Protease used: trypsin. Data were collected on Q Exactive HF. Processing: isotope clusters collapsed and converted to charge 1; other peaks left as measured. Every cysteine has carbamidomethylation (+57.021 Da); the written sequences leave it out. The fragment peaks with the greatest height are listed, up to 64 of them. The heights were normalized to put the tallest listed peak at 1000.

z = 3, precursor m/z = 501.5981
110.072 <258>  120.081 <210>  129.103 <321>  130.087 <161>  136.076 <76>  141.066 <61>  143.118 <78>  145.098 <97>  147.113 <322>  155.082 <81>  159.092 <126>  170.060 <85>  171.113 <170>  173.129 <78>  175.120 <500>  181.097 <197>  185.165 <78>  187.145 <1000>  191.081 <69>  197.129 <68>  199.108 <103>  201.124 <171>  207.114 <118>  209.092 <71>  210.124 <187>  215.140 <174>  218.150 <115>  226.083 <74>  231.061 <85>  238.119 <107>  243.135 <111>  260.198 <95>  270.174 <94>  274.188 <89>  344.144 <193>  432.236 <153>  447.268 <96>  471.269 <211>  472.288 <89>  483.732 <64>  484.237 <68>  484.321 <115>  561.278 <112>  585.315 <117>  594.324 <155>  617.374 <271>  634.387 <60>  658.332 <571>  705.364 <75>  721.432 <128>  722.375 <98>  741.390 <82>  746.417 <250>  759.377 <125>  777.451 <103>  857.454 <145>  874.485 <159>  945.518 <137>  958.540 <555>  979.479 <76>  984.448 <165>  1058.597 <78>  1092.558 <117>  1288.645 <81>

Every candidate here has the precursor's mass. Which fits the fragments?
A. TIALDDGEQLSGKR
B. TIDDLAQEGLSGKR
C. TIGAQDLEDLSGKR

Choose B, TIDDLAQEGLSGKR. b and y ions with a match: 5 for A, 9 for B and 4 for C.

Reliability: confident
Fragment annotation:
187.145	a2
175.120	y1
617.374	y6
746.417	y7
344.144	internal IDD
215.140	b2
874.485	y8
857.454	y8-NH3
945.518	y9
447.268	y4
1288.645	y12
1058.597	y10
197.129	b2-H2O